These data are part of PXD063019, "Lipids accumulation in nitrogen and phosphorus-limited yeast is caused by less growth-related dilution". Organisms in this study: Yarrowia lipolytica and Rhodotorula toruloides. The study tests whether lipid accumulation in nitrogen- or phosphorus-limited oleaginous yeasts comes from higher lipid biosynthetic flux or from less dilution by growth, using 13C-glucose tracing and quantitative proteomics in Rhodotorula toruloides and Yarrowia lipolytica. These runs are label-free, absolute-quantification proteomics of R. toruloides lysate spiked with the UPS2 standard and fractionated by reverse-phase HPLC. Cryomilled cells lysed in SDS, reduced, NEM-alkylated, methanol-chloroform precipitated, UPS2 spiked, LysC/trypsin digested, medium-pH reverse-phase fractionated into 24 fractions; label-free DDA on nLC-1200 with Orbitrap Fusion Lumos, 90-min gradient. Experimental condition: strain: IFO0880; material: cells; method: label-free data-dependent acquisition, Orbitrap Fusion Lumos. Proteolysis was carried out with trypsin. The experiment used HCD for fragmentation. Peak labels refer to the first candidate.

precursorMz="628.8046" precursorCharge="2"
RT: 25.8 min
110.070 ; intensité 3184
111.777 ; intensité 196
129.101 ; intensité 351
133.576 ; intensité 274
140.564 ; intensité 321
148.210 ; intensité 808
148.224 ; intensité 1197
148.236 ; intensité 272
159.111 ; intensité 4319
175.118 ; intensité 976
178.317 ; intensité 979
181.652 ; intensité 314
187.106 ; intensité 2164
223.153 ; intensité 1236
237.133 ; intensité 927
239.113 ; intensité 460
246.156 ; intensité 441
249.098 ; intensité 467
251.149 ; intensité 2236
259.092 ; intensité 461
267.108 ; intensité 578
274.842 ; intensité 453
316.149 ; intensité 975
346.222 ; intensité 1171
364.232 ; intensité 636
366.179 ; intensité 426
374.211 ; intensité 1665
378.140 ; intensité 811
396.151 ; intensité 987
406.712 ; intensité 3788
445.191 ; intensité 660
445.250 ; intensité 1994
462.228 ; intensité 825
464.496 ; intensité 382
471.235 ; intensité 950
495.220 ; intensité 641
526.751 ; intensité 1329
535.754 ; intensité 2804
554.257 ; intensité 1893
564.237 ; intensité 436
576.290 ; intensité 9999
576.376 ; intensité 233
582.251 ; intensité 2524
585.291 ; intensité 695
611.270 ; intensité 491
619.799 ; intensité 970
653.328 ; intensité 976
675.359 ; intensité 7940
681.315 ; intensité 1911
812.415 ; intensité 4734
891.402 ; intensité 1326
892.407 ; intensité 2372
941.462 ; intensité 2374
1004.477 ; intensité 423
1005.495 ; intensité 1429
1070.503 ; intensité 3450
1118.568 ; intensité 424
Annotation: 110.070 [imm(H)]; 159.111 [a(2)]; 175.118 [y(1)]; 187.106 [b(2)]; 237.133 [internal-HV]; 239.113 [internal-EH-CO]; 246.156 [y(2)]; 249.098 [internal-EH-H2O]; 259.092 [internal-EE]; 267.108 [internal-EH]; 316.149 [b(3)]; 366.179 [internal-EHV]; 374.211 [y(4)]; 378.140 [internal-EEH-H2O]; 396.151 [internal-EEH]; 406.712 [y(8)^2+]; 445.191 [b(4)]; 445.250 [y(5)]; 462.228 [y(9)-H2O^2+]; 471.235 [y(9)^2+]; 495.220 [internal-VEEH]; 526.751 [y(10)-H2O^2+]; 535.754 [y(10)^2+]; 554.257 [a(5)]; 564.237 [b(5)-H2O]; 576.290 [y(6)]; 582.251 [b(5)]; 585.291 [y(11)^2+]; 619.799 [parent-H2O^2+]; 675.359 [y(7)]; 681.315 [b(6)]; 812.415 [y(8)]; 941.462 [y(9)]; 1070.503 [y(10)]
Putative peptide: SVEEHVMAGAAR
Reliability: 0.99
Modified residues: none | Elemental formula: C51H85N17O18S | Backbone bonds with an ion: 10 of 11 | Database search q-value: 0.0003 | Residues the ladder does not order: G9-A10